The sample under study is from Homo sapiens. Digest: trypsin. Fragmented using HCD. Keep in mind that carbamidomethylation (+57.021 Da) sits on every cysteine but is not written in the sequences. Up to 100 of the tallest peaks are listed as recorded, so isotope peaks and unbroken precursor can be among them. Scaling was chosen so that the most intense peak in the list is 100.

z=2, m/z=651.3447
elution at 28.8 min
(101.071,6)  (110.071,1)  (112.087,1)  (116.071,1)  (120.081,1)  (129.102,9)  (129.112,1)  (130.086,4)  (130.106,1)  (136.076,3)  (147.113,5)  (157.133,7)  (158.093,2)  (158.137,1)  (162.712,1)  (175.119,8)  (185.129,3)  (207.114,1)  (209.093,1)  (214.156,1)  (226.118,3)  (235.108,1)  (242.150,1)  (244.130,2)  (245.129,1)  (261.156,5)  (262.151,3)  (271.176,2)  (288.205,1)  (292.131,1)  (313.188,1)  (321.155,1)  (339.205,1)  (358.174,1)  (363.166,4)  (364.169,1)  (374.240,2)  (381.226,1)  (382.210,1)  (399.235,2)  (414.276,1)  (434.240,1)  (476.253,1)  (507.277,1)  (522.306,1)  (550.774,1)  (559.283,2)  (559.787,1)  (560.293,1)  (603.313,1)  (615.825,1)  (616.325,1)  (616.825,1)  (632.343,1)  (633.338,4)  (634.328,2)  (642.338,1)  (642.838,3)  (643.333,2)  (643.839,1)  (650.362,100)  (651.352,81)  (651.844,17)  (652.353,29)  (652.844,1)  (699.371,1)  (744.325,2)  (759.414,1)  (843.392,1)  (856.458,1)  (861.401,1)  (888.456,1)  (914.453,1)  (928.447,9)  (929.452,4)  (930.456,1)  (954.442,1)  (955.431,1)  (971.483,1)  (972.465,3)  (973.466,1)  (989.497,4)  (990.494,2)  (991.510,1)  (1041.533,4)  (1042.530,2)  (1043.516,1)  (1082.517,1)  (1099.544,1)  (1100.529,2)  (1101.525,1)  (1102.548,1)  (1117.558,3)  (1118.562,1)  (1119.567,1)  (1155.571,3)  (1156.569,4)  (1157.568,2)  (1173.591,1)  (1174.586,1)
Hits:
1. ALQTERNDLNK: 0.99
Modified residues: none; Bonds covered: 9 of 10; Source protein: Alpha-taxilin (TXLNA, P40222); Position in protein: 473-483; Organism: Homo sapiens; Measured neutral mass: 1300.675 Da; Residues the ladder does not order: N7-D8
Fragment assignments:
147.113,y1
261.156,y2
374.240,y3
603.313,y5
759.414,y6
888.456,y7
989.497,y8
1117.558,y9
559.283,y9^2
615.825,y10^2
185.129,b2
313.188,b3
699.371,b6
928.447,b8
1041.533,b9
1155.571,b10
129.102,y1-H2O
130.086,y1-NH3
244.130,y2-NH3
971.483,y8-H2O
972.465,y8-NH3
1099.544,y9-H2O
1100.529,y9-NH3
550.774,y9-NH3^2
157.133,a2
642.338,parent-H2O^2
642.838,parent-NH3^2
214.156,internal LQ-CO
242.150,internal LQ
101.071,imm Q
112.087,imm R-NH3
130.106,y1-H2O isotope
158.137,a2 isotope
559.787,y9^2 isotope
560.293,y9^2 2nd isotope
929.452,b8 isotope
930.456,b8 2nd isotope
973.466,y8-NH3 isotope
990.494,y8 isotope
1042.530,b9 isotope
1101.525,y9-NH3 isotope
1118.562,y9 isotope
1119.567,y9 2nd isotope
1156.569,b10 isotope
1157.568,b10 2nd isotope